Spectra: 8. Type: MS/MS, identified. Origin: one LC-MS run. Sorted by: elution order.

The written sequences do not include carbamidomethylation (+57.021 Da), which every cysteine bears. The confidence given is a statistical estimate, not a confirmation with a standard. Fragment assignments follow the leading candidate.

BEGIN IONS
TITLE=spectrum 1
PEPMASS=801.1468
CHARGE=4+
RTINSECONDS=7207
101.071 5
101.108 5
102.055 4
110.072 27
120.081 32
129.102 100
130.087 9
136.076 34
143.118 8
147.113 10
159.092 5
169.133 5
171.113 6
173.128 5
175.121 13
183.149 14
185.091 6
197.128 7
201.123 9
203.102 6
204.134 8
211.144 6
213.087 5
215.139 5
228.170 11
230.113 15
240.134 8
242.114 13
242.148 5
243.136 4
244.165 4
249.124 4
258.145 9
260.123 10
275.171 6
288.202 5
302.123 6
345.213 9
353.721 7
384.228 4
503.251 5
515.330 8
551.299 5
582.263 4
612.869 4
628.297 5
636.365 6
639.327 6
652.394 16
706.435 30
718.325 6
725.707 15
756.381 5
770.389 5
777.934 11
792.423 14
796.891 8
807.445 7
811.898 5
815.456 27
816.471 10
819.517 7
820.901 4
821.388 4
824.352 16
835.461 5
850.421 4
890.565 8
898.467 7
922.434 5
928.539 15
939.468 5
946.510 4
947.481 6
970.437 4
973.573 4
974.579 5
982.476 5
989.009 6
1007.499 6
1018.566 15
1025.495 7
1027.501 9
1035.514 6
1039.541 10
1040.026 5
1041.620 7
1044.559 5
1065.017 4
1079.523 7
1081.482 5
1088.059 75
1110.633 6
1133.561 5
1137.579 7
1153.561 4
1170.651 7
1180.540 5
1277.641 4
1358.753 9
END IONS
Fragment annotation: 101.071 [Q immonium], 101.108 [a(1)+], 102.055 [E immonium], 110.072 [H immonium], 120.081 [F immonium], 136.076 [Y immonium], 159.092 [W immonium], 175.121 [y(1)+], 240.134 [b(2)-H2O+], 258.145 [b(2)+], 288.202 [y(2)+], 515.330 [y(4)+], 582.263 [b(14)+++], 636.365 [y(10)++], 652.394 [y(5)+], 777.934 [y(13)++], 796.891 [precursor-NH3++++], 815.456 [y(6)+], 824.352 [b(13)++], 835.461 [y(14)++], 850.421 [y(21)+++], 922.434 [b(15)++], 928.539 [y(7)+], 1007.499 [y(17)++], 1041.620 [y(8)+], 1065.017 [y(18)++], 1133.561 [y(19)++], 1170.651 [y(9)+], 1358.753 [y(11)+]
Top hit: KEFFTPWHDSQEDPVSTELIYHQVLR
Match confidence: 99%
Other possibilities: nothing close
Formula: C147H213N37O44
Calculated monoisotopic mass: 3200.5567 Da
Share of listed intensity explained: 32%
Bond coverage: 18 of 25
Order not fixed by the main ion series: K1-E2, F3-T5, P6-W7, S10-E12, Q23-V24

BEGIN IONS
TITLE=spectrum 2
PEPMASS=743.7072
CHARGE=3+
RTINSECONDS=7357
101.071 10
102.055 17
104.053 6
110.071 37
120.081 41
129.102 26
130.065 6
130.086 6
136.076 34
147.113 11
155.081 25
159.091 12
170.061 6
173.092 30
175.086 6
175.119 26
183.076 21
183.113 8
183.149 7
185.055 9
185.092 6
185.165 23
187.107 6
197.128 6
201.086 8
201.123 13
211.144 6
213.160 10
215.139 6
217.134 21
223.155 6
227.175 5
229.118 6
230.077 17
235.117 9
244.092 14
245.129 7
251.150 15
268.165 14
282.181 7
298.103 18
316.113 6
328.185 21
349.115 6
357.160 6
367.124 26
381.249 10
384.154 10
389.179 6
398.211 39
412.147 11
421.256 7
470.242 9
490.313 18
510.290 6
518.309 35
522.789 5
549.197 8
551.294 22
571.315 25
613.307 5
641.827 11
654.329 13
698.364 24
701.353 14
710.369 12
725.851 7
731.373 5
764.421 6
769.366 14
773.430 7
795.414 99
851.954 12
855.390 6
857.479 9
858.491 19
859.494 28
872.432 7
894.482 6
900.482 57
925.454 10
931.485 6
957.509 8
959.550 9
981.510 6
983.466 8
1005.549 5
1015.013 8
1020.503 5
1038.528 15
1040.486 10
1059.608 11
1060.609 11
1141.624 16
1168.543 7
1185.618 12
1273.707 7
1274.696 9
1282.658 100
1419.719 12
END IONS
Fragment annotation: 102.055 [a(1)+], 110.071 [H immonium], 120.081 [F immonium], 136.076 [Y immonium], 155.081 [internal-PG], 173.092 [a(2)+], 175.119 [y(1)+], 183.076 [b(2)-H2O+], 187.107 [internal-SV], 197.128 [internal-VP], 201.086 [b(2)+], 217.134 [internal-PF-CO], 223.155 [internal-LH-CO], 227.175 [internal-IL], 230.077 [internal-DN], 235.117 [internal-HP], 245.129 [internal-PF], 251.150 [internal-LH], 268.165 [internal-PGI], 298.103 [b(3)-H2O+], 316.113 [b(3)+], 381.249 [internal-PGIL], 384.154 [internal-DNPG], 389.179 [internal-PFGS], 398.211 [y(7)++], 412.147 [b(4)-H2O+], 421.256 [internal-GILH], 518.309 [internal-PGILH], 551.294 [y(5)+], 641.827 [y(12)++], 698.364 [y(6)+], 701.353 [y(13)-H2O++], 710.369 [y(13)++], 795.414 [y(7)+], 851.954 [y(16)++], 894.482 [y(8)+], 900.482 [y(17)++], 957.509 [y(18)++], 981.510 [y(9)+], 1015.013 [y(19)++], 1038.528 [y(10)+], 1185.618 [y(11)+], 1282.658 [y(12)+], 1419.719 [y(13)+]
Top hit: EADNPGILHPFGSVPFGYGVR
Match confidence: 99%
Other possibilities: nothing close
Formula: C103H149N27O29
Calculated monoisotopic mass: 2228.1015 Da
Share of listed intensity explained: 61%
Bond coverage: 14 of 20
Order not fixed by the main ion series: E1-A2, G6-L8, G17-V20

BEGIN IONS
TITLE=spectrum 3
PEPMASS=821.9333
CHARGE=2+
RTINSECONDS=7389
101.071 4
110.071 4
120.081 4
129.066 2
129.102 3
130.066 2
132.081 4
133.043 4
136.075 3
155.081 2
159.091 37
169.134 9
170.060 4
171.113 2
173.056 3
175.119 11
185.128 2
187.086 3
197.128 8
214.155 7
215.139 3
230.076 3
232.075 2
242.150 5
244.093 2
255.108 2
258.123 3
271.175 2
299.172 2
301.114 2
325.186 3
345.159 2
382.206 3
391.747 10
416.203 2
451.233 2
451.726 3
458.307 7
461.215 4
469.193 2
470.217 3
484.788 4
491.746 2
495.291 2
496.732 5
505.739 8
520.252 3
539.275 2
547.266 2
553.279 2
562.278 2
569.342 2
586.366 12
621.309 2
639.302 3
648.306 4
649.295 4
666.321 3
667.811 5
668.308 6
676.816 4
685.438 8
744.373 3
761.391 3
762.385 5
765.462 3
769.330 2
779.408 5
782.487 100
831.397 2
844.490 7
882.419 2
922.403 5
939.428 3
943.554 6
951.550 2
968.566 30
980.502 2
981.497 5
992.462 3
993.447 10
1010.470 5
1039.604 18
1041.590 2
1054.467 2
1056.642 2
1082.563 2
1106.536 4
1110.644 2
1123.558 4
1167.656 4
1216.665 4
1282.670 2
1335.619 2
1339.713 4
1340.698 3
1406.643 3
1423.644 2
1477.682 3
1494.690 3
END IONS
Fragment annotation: 133.043 [C(cam) immonium], 155.081 [b(2)+], 175.119 [y(1)+], 844.490 [y(8)+], 943.554 [y(9)+], 1056.642 [y(10)+], 1216.665 [y(11)+]
Top hit: GPSGGACIVGVVTELAR
Match confidence: 90%
Other possibilities: nothing close
Formula: C69H119N21O23S
Calculated monoisotopic mass: 1641.8508 Da
Share of listed intensity explained: 7%
Bond coverage: 6 of 16
Order not fixed by the main ion series: G1-P2, S3-A6, G10-A16
Further peaks fit a co-eluting peptide: QIEGHTICALGDGAAWPVQGLIR, 3+, precursor 821.43. Ions: 242.150 [b(2)+], 458.307 [y(4)+], 586.366 [y(5)+], 666.321 [b(6)+], 685.438 [y(6)+], 779.408 [b(7)+], 782.487 [y(7)+], 968.566 [y(8)+], 1010.470 [b(9)+], 1039.604 [y(9)+], 1110.644 [y(10)+], 1123.558 [b(10)+], 1167.656 [y(11)+], 1339.713 [y(13)+]

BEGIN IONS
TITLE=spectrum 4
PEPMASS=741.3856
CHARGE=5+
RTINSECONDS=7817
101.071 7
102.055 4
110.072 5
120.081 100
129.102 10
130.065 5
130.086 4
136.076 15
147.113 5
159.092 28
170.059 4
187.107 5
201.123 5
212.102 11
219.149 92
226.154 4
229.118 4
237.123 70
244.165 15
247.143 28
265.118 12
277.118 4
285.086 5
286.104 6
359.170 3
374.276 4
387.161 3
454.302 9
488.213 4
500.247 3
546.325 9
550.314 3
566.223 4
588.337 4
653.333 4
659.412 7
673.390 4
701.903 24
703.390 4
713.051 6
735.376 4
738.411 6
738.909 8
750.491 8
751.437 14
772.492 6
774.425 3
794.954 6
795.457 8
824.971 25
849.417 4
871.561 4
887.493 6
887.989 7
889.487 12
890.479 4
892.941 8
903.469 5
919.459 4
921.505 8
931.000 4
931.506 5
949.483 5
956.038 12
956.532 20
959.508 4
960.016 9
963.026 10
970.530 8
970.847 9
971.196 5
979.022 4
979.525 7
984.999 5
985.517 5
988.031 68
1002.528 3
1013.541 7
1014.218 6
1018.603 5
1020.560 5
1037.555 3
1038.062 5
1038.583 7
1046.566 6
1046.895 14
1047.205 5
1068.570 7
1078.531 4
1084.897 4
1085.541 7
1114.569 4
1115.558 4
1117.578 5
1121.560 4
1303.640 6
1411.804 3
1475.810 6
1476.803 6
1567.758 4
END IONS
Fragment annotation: 102.055 [E immonium], 110.072 [H immonium], 120.081 [F immonium], 129.102 [y(1)-H2O+], 130.086 [y(1)-NH3+], 136.076 [Y immonium], 147.113 [y(1)+], 159.092 [W immonium], 201.123 [internal-VE-CO], 212.102 [internal-PN], 219.149 [internal-FV-CO], 226.154 [y(2)-H2O+], 229.118 [internal-VE], 237.123 [a(2)+], 244.165 [y(2)+], 247.143 [internal-FV], 265.118 [b(2)+], 277.118 [internal-EF], 359.170 [internal-PNF], 454.302 [y(4)+], 488.213 [internal-PNFE], 550.314 [y(15)+++], 566.223 [b(4)+], 588.337 [y(10)++], 673.390 [y(12)++], 701.903 [y(13)++], 750.491 [y(7)+], 751.437 [y(14)++], 824.971 [y(15)++], 889.487 [y(16)++], 921.505 [y(24)+++], 963.026 [y(17)++], 970.530 [y(25)+++], 1013.541 [y(26)+++], 1046.566 [y(27)+++], 1046.895 [y(27)+++ iso1], 1068.570 [y(19)++], 1084.897 [y(28)+++], 1567.758 [b(12)+]
Top hit: TYWDVEFPRPYLPNFEFVGGLHCKPAKPLPK
Match confidence: 99%
Other possibilities: nothing close
Formula: C178H256N42O43S
Calculated monoisotopic mass: 3701.8857 Da
Share of listed intensity explained: 59%
Bond coverage: 18 of 30
Order not fixed by the main ion series: T1-Y2, P8-L12, P13-N14, G20-L21, H22-K24, P25-K27, P28-L29

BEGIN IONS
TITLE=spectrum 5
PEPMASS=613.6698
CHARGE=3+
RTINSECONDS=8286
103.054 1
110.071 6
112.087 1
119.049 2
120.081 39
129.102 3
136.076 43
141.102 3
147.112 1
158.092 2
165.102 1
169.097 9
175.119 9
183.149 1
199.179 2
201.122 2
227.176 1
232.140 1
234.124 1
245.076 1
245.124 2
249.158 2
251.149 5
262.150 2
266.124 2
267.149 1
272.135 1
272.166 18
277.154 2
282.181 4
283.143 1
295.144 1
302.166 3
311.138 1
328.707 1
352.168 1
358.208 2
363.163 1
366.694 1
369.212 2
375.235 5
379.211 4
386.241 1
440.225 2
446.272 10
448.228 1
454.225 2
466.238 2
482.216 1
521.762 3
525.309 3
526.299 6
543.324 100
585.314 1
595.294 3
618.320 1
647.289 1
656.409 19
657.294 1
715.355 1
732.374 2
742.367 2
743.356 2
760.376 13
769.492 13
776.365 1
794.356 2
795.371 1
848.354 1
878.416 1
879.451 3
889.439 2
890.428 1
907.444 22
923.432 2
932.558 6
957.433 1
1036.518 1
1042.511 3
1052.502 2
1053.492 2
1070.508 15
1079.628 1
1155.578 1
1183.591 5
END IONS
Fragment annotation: 110.071 [H immonium], 112.087 [R-NH3 immonium], 120.081 [F immonium], 136.076 [Y immonium], 141.102 [internal-PA-CO], 158.092 [y(1)-NH3+], 169.097 [internal-PA], 175.119 [y(1)+], 199.179 [internal-LL-CO], 201.122 [internal-LS], 227.176 [internal-LL], 245.124 [y(2)-NH3+], 249.158 [internal-YL-CO], 251.149 [b(2)+], 262.150 [y(2)+], 266.124 [internal-HQ], 267.149 [internal-FF-CO], 272.166 [y(5)++], 277.154 [internal-YL], 282.181 [internal-LPA], 283.143 [internal-FY-CO], 295.144 [internal-FF], 311.138 [internal-FY], 328.707 [y(6)++], 358.208 [y(3)-NH3+], 363.163 [internal-QSF], 369.212 [internal-PALS], 375.235 [y(3)+], 379.211 [b(3)+], 446.272 [y(4)+], 448.228 [b(4)-H2O+], 454.225 [b(7)++], 466.238 [b(4)+], 525.309 [y(5)-H2O+], 526.299 [y(5)-NH3+], 543.324 [y(5)+], 595.294 [b(5)-H2O+], 656.409 [y(6)+], 742.367 [b(6)-H2O+], 743.356 [b(6)-NH3+], 760.376 [b(6)+], 769.492 [y(7)+], 879.451 [a(7)+], 889.439 [b(7)-H2O+], 907.444 [b(7)+], 932.558 [y(8)+], 1042.511 [a(8)+], 1052.502 [b(8)-H2O+], 1070.508 [b(8)+], 1079.628 [y(9)+], 1183.591 [b(9)+]
Top hit: LHQSFFFYLLPALSR
Match confidence: 99%
Other possibilities: nothing close
Formula: C91H131N21O20
Calculated monoisotopic mass: 1837.9879 Da
Share of listed intensity explained: 89%
Bond coverage: 12 of 14
Order not fixed by the main ion series: L1-H2

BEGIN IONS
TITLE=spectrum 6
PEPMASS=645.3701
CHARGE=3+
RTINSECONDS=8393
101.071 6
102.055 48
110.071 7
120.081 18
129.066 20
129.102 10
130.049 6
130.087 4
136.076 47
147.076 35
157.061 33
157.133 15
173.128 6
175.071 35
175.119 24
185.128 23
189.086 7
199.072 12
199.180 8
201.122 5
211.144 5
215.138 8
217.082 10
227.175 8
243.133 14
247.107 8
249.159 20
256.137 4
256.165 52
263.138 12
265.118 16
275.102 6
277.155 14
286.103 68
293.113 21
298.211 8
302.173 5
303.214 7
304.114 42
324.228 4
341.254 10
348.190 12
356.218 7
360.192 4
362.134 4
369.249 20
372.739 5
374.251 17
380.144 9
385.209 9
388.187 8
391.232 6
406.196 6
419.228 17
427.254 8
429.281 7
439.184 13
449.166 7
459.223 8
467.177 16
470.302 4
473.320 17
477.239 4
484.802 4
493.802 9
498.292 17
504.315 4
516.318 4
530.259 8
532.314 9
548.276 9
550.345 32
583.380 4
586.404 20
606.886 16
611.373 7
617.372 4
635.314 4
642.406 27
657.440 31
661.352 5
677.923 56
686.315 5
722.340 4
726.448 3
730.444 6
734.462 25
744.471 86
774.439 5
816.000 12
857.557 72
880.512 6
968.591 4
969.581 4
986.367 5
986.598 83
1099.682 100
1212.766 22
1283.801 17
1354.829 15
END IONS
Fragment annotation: 102.055 [E immonium], 136.076 [Y immonium], 147.076 [a(2)+], 157.061 [b(2)-H2O+], 157.133 [internal-IA-CO], 173.128 [internal-LS-CO], 175.071 [b(2)+], 175.119 [y(1)+], 185.128 [internal-IA], 189.086 [internal-SE-CO], 199.072 [internal-SE-H2O], 199.180 [internal-IL-CO], 201.122 [internal-LS], 215.138 [internal-LE-CO], 217.082 [internal-SE], 227.175 [internal-IL], 243.133 [internal-LE], 249.159 [internal-YI-CO], 256.165 [internal-IAA], 265.118 [internal-EY-CO], 275.102 [internal-EY-H2O], 277.155 [internal-YI], 286.103 [b(3)-H2O+], 293.113 [internal-EY], 298.211 [internal-AIL], 303.214 [y(2)+], 304.114 [b(3)+], 348.190 [internal-YIA], 356.218 [internal-ILE], 362.134 [internal-SEY-H2O], 369.249 [internal-IAAI], 372.739 [y(7)++], 374.251 [y(3)+], 380.144 [internal-SEY], 388.187 [internal-EYI-H2O], 406.196 [internal-EYI], 419.228 [internal-YIAA], 427.254 [internal-AILE], 429.281 [y(8)++], 439.184 [a(4)+], 449.166 [b(4)-H2O+], 467.177 [b(4)+], 473.320 [y(4)+], 484.802 [y(9)-H2O++], 493.802 [y(9)++], 550.345 [y(10)++], 586.404 [y(5)+], 606.886 [y(11)++], 642.406 [y(12)++], 657.440 [y(6)+], 677.923 [y(13)++], 722.340 [b(7)+], 734.462 [y(14)++], 744.471 [y(7)+], 816.000 [y(15)++], 857.557 [y(8)+], 968.591 [y(9)-H2O+], 969.581 [y(9)-NH3+], 986.598 [y(9)+], 1099.682 [y(10)+], 1212.766 [y(11)+], 1283.801 [y(12)+], 1354.829 [y(13)+]
Top hit: SSEYIAAILELSALVAKR
Match confidence: 99%
Other possibilities: nothing close
Formula: C87H148N22O27
Calculated monoisotopic mass: 1933.0884 Da
Share of listed intensity explained: 84%
Bond coverage: 16 of 17
Order not fixed by the main ion series: none

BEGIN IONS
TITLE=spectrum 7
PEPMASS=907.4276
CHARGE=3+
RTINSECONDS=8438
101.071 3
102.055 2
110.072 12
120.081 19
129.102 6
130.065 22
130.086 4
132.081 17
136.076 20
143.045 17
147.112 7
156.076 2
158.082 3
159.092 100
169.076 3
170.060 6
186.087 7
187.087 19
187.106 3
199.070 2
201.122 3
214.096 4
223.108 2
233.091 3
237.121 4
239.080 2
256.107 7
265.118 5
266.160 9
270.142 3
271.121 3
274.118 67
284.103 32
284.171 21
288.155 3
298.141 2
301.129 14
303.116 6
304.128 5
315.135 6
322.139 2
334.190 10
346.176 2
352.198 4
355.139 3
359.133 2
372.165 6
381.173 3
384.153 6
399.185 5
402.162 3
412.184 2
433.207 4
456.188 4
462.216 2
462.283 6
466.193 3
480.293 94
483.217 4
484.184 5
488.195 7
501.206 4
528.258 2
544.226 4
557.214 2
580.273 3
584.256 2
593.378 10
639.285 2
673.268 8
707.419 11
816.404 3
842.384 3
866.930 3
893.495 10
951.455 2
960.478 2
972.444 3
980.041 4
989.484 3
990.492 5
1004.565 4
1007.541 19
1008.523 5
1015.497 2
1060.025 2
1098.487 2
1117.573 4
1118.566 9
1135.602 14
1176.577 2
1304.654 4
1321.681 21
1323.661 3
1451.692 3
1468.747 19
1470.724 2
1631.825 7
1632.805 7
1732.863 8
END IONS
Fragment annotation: 101.071 [Q immonium], 102.055 [E immonium], 110.072 [H immonium], 120.081 [F immonium], 129.102 [y(1)-H2O+], 130.086 [y(1)-NH3+], 136.076 [Y immonium], 147.112 [y(1)+], 159.092 [W immonium], 186.087 [internal-NA], 187.106 [internal-SV], 201.122 [internal-VT], 237.121 [internal-TY-CO], 265.118 [internal-TY], 266.160 [y(2)-H2O+], 270.142 [internal-SVT-H2O], 274.118 [a(2)+], 284.103 [b(2)-H2O+], 284.171 [y(2)+], 288.155 [internal-SVT], 301.129 [internal-WN], 372.165 [internal-WNA], 402.162 [internal-NAES], 412.184 [internal-TYF], 462.216 [internal-FWQ], 462.283 [y(4)-H2O+], 480.293 [y(4)+], 488.195 [b(3)+], 501.206 [internal-WNAE], 528.258 [internal-NWNI], 593.378 [y(5)+], 673.268 [b(5)+], 707.419 [y(6)+], 816.404 [y(12)++], 866.930 [y(13)++], 893.495 [y(7)+], 951.455 [y(15)-NH3++], 1007.541 [y(8)+], 1015.497 [y(16)-H2O++], 1060.025 [y(17)++], 1118.566 [y(9)-NH3+], 1135.602 [y(9)+], 1304.654 [y(10)-NH3+], 1321.681 [y(10)+], 1468.747 [y(11)+], 1631.825 [y(12)+], 1732.863 [y(13)+]
Top hit: DWWNAESVTYFWQNWNIPVHK
Match confidence: 98%
Other possibilities: nothing close
Formula: C131H170N32O33
Calculated monoisotopic mass: 2719.2608 Da
Share of listed intensity explained: 71%
Bond coverage: 15 of 20
Order not fixed by the main ion series: D1-W3, E6-V8, P18-V19

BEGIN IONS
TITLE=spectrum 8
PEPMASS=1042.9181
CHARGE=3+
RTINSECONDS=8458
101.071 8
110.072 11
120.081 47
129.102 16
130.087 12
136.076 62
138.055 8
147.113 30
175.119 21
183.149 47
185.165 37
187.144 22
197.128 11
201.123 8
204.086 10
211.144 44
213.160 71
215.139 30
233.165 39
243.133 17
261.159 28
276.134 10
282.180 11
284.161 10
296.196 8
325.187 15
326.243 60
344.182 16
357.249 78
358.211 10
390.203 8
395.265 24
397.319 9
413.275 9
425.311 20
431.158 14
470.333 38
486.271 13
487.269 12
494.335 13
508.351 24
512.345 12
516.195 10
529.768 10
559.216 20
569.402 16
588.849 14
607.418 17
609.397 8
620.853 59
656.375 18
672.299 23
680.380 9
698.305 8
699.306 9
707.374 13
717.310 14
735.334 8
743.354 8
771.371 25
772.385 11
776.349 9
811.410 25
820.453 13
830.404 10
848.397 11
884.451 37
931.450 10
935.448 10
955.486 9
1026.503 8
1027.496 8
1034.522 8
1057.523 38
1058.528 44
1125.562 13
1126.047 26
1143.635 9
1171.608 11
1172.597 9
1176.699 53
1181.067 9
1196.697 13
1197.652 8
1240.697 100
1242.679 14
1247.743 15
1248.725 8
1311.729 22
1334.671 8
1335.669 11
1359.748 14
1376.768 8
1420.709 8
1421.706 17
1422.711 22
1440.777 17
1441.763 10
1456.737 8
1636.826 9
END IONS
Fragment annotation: 101.071 [Q immonium], 129.102 [y(1)-H2O+], 130.087 [y(1)-NH3+], 136.076 [Y immonium], 147.113 [y(1)+], 185.165 [a(2)+], 213.160 [b(2)+], 326.243 [b(3)+], 344.182 [internal-TLE], 357.249 [y(3)+], 397.319 [a(4)+], 413.275 [internal-LVSI], 425.311 [b(4)+], 431.158 [internal-PGM[Oxidation]E], 470.333 [y(4)+], 494.335 [b(5)-H2O+], 512.345 [b(5)+], 559.216 [internal-PGM[Oxidation]EQ], 569.402 [y(5)+], 588.849 [y(11)-CH4SO++], 607.418 [b(6)-H2O+], 620.853 [y(11)++], 656.375 [y(12)++], 672.299 [internal-PGM[Oxidation]EQI], 1143.635 [y(10)+], 1176.699 [y(11)-CH4SO+], 1196.697 [b(11)+], 1240.697 [y(11)+], 1247.743 [y(12)-CH4SO+], 1311.729 [y(12)+], 1359.748 [b(12)+], 1440.777 [y(13)+]
Top hit: LVLVSITLENNYLTLEAPGM[Oxidation]EQIVLPIK
Match confidence: 99%
Other possibilities: nothing close
Formula: C143H240N32O43S
Calculated monoisotopic mass: 3125.7298 Da
Share of listed intensity explained: 46%
Bond coverage: 14 of 27
Order not fixed by the main ion series: L1-V2, I6-N11, L13-L15, G19-I23, P26-I27

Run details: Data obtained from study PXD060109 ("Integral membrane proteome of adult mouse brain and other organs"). organism=Mus musculus. Digestion: trypsin.